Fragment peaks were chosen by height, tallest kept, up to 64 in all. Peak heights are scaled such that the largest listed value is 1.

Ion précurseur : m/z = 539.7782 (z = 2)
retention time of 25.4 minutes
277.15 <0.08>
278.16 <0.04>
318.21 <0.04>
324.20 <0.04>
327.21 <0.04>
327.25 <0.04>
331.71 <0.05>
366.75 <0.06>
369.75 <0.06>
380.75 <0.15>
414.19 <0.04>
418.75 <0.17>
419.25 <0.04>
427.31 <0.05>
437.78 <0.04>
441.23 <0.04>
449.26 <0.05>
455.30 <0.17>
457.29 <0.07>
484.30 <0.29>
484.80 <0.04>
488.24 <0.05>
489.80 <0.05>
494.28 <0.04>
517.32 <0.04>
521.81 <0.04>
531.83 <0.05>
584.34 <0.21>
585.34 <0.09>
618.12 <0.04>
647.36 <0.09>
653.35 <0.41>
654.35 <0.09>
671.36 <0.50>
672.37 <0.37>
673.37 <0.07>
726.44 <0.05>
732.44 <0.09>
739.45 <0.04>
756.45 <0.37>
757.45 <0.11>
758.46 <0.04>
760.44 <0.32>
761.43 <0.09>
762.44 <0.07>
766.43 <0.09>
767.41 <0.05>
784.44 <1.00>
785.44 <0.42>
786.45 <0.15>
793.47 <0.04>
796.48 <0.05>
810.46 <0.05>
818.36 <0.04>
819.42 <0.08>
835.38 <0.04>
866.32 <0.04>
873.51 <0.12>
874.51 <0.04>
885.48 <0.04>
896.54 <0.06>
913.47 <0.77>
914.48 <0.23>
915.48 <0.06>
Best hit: RIGQESLEF
Confidence: 0.99
Modified residues: none
Monoisotopic mass: 1077.5455 Da
Error: -3.4 ppm
Source protein: Neural cell adhesion molecule 1 (NCAM1, P13591)
Location: 494-502
Residues the ladder does not order: R1-G3
Peak annotations:
- 327.25: b3
- 455.30: b4
- 584.34: b5
- 671.36: b6
- 784.44: b7
- 913.47: b8
- 277.15: y2-H2O
- 653.35: b6-H2O
- 766.43: b7-H2O
- 896.54: b8-NH3
- 427.31: a4
- 885.48: a8
- 585.34: b5 M+1
- 785.44: b7 M+1
- 914.48: b8 M+1

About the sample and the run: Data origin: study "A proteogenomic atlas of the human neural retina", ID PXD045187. organism=Homo sapiens. Recorded for this sample: material: neural retina; clinical group: healthy (no visual impairment). For digestion, chymotrypsin was used. MS instrument: timsTOF Pro 2. The fragment scans are low resolution (about ±0.5 m/z).